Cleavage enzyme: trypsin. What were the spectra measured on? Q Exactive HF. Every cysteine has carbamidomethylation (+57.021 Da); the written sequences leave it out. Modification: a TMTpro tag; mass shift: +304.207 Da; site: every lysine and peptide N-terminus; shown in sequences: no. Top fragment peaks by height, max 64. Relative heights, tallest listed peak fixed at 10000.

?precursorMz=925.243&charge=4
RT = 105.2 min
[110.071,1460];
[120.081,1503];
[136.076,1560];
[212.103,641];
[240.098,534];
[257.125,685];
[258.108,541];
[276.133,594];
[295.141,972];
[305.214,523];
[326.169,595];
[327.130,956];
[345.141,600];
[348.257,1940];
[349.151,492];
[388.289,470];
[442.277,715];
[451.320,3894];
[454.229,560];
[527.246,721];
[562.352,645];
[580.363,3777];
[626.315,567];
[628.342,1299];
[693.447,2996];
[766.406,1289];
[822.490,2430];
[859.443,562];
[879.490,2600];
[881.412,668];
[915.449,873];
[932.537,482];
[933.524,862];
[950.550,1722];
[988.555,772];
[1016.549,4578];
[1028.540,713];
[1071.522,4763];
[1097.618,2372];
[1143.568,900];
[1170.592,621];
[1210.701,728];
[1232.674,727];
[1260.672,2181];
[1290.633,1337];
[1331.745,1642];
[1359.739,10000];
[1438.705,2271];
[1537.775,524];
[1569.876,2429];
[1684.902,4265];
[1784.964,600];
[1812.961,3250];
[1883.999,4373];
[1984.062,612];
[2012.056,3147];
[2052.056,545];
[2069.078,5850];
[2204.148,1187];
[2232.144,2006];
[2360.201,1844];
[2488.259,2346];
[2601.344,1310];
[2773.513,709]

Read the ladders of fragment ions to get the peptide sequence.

A neutral mass of 3696.943 Da follows from the precursor at m/z 925.243 with charge 4+.

y series, reading in from the C-terminus, initial value water plus a proton (19.018):
y1 451.320: +432.302 = K(+304.21)
y2 580.363: +129.043 = E
y3 693.447: +113.084 = L/I
y4 822.490: +129.043 = E
y5 950.550: +128.060 = Q
y6 1097.618: +147.068 = F
y7 1210.701: +113.083 = L/I
From the final y ion to the whole peptide (MH+): 2487.25 = a gap (residues unknown)

b ions, from the N-terminus, starting at a proton (1.007):
b 766.406: +765.399 = a gap (residues unknown)
b 879.490: +113.084 = L/I
b 1016.549: +137.059 = H
b 1260.672: +244.123 = a gap consistent with F + P, or L/I + M
b 1359.739: +99.067 = V
b 1569.876: +210.137 = a gap consistent with L/I + P
b 1684.902: +115.026 = D
b 1812.961: +128.059 = Q
b 1883.999: +71.038 = A
b 2012.056: +128.057 = Q
b 2069.078: +57.022 = G
b 2232.144: +163.066 = Y
b 2360.201: +128.057 = Q
b 2488.259: +128.058 = Q
b 2601.344: +113.085 = L/I

Result: (765.399 Da)LH(244.123 Da)V(210.137 Da)DQAQGYQQLFQELEK, incomplete where a mass is shown. Leu and Ile weigh the same, so both are written L.

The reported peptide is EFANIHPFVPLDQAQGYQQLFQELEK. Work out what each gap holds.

765.399: [TMTpro]-EFAN, 765.398 by calculation
244.123: PF, 244.121 by calculation
210.137: PL, 210.137 by calculation
Calculated mass 3696.944 Da; observed 3696.943 Da.

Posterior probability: 0.99
Peak identities:
m/z 451.32: y1 +K
m/z 580.36: y2 +E
m/z 693.45: y3 +L
m/z 822.49: y4 +E
m/z 950.55: y5 +Q
m/z 1097.62: y6 +F
m/z 1210.70: y7 +L
m/z 766.41: b4
m/z 879.49: b5 +I
m/z 1016.55: b6 +H
m/z 1260.67: b8 +PF
m/z 1359.74: b9 +V
m/z 1569.88: b11 +PL
m/z 1684.90: b12 +D
m/z 1812.96: b13 +Q
m/z 1884.00: b14 +A
m/z 2012.06: b15 +Q
m/z 2069.08: b16 +G
m/z 2232.14: b17 +Y
m/z 2360.20: b18 +Q
m/z 2488.26: b19 +Q
m/z 2601.34: b20 +L
m/z 562.35: y2-H2O
m/z 932.54: y5-H2O
m/z 933.52: y5-NH3
m/z 2052.06: b16-NH3
m/z 988.56: a6
m/z 1232.67: a8
m/z 1331.75: a9
m/z 1784.96: a13
m/z 1984.06: a15
m/z 2204.15: a17
m/z 240.10: internal QE-H2O
m/z 257.13: internal QQ
m/z 258.11: internal QE
m/z 276.13: internal FQ
m/z 326.17: internal PLD
m/z 349.15: internal QGY
m/z 454.23: internal PLDQ
m/z 110.07: Imm-H
m/z 120.08: Imm-F
m/z 136.08: Imm-Y
m/z 305.21: tag ion